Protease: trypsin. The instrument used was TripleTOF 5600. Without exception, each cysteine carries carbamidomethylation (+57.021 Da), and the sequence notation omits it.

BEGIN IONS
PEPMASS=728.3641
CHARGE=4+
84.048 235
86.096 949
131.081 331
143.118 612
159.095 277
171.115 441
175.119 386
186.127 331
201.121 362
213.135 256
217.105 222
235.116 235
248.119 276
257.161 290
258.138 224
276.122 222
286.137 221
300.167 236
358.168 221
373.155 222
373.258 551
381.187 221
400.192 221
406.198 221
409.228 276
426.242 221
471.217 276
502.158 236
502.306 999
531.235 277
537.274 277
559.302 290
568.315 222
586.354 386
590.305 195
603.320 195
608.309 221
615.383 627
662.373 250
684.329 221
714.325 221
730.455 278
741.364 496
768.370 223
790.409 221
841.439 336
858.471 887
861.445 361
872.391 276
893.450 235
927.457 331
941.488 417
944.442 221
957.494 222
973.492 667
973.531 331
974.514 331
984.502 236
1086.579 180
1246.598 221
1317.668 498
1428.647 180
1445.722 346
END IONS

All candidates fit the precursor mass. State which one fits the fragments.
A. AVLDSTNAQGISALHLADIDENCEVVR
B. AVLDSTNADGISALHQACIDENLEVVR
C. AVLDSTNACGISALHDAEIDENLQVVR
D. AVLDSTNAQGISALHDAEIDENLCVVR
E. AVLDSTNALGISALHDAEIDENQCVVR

Answer: B
b and y ions matched in the spectrum: 4 for A, 13 for B, 4 for C, 5 for D and 3 for E.

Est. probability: 99%
Interpreted peaks:
86.096 → imm(L/I)
143.118 → a2+
171.115 → b2+
175.119 → y1+
257.161 → y2-NH3+
373.258 → y3+
502.306 → y4+
615.383 → y5+
684.329 → b7-NH3+
841.439 → y7-NH3+
858.471 → y7+
927.457 → y16++
944.442 → b10+
973.492 → y8+
1086.579 → y9+
1246.598 → y10+
1317.668 → y11+
1445.722 → y12+